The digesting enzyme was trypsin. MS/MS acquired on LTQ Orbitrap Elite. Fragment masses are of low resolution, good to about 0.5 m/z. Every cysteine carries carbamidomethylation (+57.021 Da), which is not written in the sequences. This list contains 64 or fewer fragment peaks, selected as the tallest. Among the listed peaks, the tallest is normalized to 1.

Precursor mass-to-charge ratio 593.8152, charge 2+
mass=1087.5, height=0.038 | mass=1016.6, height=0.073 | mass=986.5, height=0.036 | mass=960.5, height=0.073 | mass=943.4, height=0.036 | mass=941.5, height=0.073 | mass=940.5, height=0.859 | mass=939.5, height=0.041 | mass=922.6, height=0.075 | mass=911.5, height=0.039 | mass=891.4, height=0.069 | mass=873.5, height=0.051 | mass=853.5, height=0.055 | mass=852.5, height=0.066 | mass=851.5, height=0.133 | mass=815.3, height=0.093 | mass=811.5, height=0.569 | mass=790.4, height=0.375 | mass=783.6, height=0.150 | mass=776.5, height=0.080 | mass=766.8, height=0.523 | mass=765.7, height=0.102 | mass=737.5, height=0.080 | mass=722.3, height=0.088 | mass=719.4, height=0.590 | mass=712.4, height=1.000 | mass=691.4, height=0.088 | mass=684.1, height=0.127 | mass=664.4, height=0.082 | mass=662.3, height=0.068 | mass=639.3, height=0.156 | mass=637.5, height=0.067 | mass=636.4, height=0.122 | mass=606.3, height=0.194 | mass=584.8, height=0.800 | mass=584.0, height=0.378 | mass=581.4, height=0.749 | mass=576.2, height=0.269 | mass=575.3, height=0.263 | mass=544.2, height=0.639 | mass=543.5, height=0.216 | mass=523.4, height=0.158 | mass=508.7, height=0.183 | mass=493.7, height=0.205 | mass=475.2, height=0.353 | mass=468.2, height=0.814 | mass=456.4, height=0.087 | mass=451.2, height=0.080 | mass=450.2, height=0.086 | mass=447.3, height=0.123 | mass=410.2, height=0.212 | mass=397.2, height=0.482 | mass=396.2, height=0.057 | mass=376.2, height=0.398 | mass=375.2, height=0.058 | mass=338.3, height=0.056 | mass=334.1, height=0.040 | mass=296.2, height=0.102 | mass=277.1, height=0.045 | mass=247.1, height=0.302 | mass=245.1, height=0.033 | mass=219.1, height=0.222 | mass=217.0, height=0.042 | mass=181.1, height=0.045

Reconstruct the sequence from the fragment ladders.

A precursor at m/z 593.8152 with charge 2+ means a neutral mass of 1185.616 Da.

y ladder as read from the C-terminus, with water plus a proton (19.018) as the base:
y ion 181.1: +162.1 = residues left unassigned
y ion 296.2: +115.1 = D
y ion 397.2: +101.0 = T
y ion 468.2: +71.0 = A
y ion 581.4: +113.2 = L/I
y ion 712.4: +131.0 = M
y ion 811.5: +99.1 = V
y ion 940.5: +129.0 = E
y ion 1087.5: +147.0 = F
What is left from the last y ion to MH+: 99.1 = V

The b series goes from the N-terminus, and its starting value is a proton (1.007):
b2 247.1: +246.1 = maybe D + M, or F + V, or M(+15.99) + V; order not shown
b3 376.2: +129.1 = E
b4 475.2: +99.0 = V
b5 606.3: +131.1 = M
b6 719.4: +113.1 = L/I
b7 790.4: +71.0 = A
b8 891.4: +101.0 = T
Mass difference, last b ion to MH+ minus H2O: 277.2 = maybe N + Y; order not shown

What the steps support is VFEVMLATD[gap 162.1]; they leave the rest open. I and L are not distinguished.

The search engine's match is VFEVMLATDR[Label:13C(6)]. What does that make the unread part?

The gap of 162.1 is R[Label:13C(6)], calculated 162.121.
The peptide's calculated mass is 1185.616 Da.

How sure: 99%
Assignments:
- y1, 181.1
- a2, 219.1
- b2, 247.1
- y2, 296.2
- b3, 376.2
- y3, 397.2
- a4, 447.3
- y4-H2O, 450.2
- y4, 468.2
- b4, 475.2
- y9^2, 544.2
- y5, 581.4
- p-H2O^2, 584.8
- b5, 606.3
- a6, 691.4
- y6, 712.4
- b6, 719.4
- b7, 790.4
- y7, 811.5
- b8-H2O, 873.5
- b8, 891.4
- y8-H2O, 922.6
- y8, 940.5
- y8 iso1, 941.5
- y9, 1087.5